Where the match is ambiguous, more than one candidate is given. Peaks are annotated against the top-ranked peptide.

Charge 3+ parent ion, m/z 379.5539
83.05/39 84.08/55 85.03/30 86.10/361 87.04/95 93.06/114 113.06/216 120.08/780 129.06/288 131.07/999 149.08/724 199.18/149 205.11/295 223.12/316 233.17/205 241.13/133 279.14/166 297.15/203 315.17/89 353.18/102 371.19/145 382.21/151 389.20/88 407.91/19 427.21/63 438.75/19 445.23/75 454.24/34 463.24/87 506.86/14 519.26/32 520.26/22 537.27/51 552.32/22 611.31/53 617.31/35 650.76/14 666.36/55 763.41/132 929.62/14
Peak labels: 552.32 -> y4+; 666.36 -> y5+; 763.41 -> y6+; 382.21 -> y6++; 438.75 -> y7++; 233.17 -> a2+; 454.24 -> int. PNNK; 617.31 -> int. PNNKY; 84.08 -> K-NH3 immonium; 86.10 -> L/I immonium; 120.08 -> F immonium
First choice: FLLPNNKYK (very high)
Elemental formula: C55H85N13O13
Calculated mass: 1135.6390 Da
Error: +0.8 ppm
Bond coverage: 4 of 8
Neutral mass: 1135.640 Da
Residues whose order the peaks leave open: F1-L2, N6-K9

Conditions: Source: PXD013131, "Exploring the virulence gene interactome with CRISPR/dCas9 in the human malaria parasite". The sample was prepared from Plasmodium falciparum 3D7. Experimental condition: strain: 3D7. Digestion protease: trypsin. Mass spectrometer: Q Exactive HF-X. Fragmentation method: HCD.